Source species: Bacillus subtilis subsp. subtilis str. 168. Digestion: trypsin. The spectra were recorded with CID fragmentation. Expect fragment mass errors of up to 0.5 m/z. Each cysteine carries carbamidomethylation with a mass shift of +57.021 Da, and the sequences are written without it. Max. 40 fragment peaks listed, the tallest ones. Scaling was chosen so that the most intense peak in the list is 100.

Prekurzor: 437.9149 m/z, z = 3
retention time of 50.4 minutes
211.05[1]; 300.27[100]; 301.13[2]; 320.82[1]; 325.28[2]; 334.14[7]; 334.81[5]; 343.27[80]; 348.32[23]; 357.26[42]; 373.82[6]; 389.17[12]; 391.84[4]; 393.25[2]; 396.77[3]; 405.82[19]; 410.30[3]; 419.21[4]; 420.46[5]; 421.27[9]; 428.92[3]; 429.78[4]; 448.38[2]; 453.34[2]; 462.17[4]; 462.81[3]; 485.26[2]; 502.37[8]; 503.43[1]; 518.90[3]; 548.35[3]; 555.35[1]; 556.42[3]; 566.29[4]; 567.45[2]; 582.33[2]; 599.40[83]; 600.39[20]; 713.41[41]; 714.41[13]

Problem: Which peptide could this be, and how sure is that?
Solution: SLHDLFPILEK (99%)

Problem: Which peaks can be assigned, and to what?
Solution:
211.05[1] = unknown; 300.27[100] = y5++; 301.13[2] = unknown; 320.82[1] = unknown; 325.28[2] = unknown; 334.14[7] = unknown; 334.81[5] = unknown; 343.27[80] = unknown; 348.32[23] = b6-H2O++; 357.26[42] = b6++; 373.82[6] = y6++; 389.17[12] = y3; 391.84[4] = unknown; 393.25[2] = unknown; 396.77[3] = b7-H2O++; 405.82[19] = b7++; 410.30[3] = unknown; 419.21[4] = unknown; 420.46[5] = unknown; 421.27[9] = y7-H2O++; 428.92[3] = unknown; 429.78[4] = unknown; 448.38[2] = unknown; 453.34[2] = unknown; 462.17[4] = b8++; 462.81[3] = unknown; 485.26[2] = unknown; 502.37[8] = y4; 503.43[1] = y4 13C; 518.90[3] = b9++; 548.35[3] = b5-H2O; 555.35[1] = unknown; 556.42[3] = y9++; 566.29[4] = b5; 567.45[2] = b5 13C; 582.33[2] = unknown; 599.40[83] = y5; 600.39[20] = y5 13C; 713.41[41] = b6; 714.41[13] = b6 13C

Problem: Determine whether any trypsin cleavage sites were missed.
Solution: No, none.

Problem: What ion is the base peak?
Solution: For m/z 300.27, the assignment is y5++: the last 5 residues (PILEK), charge 2+.

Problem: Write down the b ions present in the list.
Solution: b5, b6, b7, b8 and b9.

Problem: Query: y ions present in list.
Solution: y3, y4, y5, y6 and y9.